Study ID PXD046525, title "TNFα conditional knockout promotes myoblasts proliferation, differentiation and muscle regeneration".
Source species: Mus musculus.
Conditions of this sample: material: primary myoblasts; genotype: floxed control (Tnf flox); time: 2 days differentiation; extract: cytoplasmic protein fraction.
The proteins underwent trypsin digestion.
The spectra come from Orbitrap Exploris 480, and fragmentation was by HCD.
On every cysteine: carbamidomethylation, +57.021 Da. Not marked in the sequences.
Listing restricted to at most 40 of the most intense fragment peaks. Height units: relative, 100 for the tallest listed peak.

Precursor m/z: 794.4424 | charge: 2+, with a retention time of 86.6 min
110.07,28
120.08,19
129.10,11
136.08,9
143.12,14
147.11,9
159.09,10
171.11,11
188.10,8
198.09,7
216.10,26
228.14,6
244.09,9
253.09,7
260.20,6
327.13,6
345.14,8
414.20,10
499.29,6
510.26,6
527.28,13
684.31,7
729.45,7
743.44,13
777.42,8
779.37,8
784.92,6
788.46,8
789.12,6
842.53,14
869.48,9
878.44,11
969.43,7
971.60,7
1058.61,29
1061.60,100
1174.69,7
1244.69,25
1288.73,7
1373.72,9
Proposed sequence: AVENLPTFLVELSR [fairly confident]
Mods: none
Chemical formula: C72H118N18O22
Monoisotopic mass: 1586.8668 Da
Precursor mass error: +2.2 ppm
Backbone bonds with an ion: 4 of 13
Protein match: Importin subunit beta-1 (Kpnb1, P70168)
Location: 29-42
Taxon: Mus musculus
Observed mass: 1586.870 Da
Termini: one end was not made by the enzyme
Residues whose order the peaks leave open: A1-V2, P6-R14
Interpreted peaks:
F immonium	120.08
a2	143.12
b2	171.11
b4	414.20
a5	499.29
b5-NH3	510.26
b5	527.28
y9	1061.60
y10	1174.69
y11	1288.73